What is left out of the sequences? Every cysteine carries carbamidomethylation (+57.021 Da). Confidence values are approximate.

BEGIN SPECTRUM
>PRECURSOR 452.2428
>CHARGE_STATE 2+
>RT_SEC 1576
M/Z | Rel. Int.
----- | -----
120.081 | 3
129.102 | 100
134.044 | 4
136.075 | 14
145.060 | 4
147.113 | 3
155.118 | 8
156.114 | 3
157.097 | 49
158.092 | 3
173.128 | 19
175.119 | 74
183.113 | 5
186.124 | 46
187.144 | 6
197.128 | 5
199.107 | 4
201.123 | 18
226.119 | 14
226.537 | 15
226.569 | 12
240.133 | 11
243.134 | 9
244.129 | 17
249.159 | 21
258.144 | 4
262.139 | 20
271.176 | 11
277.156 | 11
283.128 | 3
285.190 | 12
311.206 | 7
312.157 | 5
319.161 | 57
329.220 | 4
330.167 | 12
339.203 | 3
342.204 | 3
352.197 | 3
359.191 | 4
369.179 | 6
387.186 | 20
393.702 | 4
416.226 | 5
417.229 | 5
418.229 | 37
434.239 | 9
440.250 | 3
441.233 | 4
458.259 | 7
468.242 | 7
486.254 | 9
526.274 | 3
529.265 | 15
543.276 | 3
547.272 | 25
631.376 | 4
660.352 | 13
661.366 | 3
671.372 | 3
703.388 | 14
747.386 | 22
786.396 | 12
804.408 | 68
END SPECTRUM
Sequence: VGSLEVGKD - toss-up, 50%; VGSIEVGKD - toss-up, 50%
I/L variants: identical fragment masses.
Observed mass: 902.471 Da
Marked peaks for the first candidate: 134.044 y1, 262.139 y2, 319.161 y3, 418.229 y4, 547.272 y5, 660.352 y6, 747.386 y7, 804.408 y8, 157.097 b2, 244.129 b3, 486.254 b5, 529.265 y5-H2O, 786.396 y8-H2O, 393.702 y8-H2O++, 226.119 b3-H2O, 339.203 b4-H2O, 468.242 b5-H2O, 129.102 a2, 458.259 a5, 145.060 internal GS, 173.128 internal SL-CO, 183.113 internal SL-H2O, 186.124 internal GK, 201.123 internal SL, 240.133 internal GSL-H2O, 243.134 internal LE, 258.144 internal GSL, 285.190 internal VGK, 312.157 internal SLE-H2O, 330.167 internal SLE, 342.204 internal LEV, 387.186 internal GSLE

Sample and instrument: This one is from Fervidobacterium pennivorans DSM 9078. Recorded for this sample: strain: DSM 9078; genome: CP003260. Protease used: trypsin. The mass spectrometer was Orbitrap Exploris 480.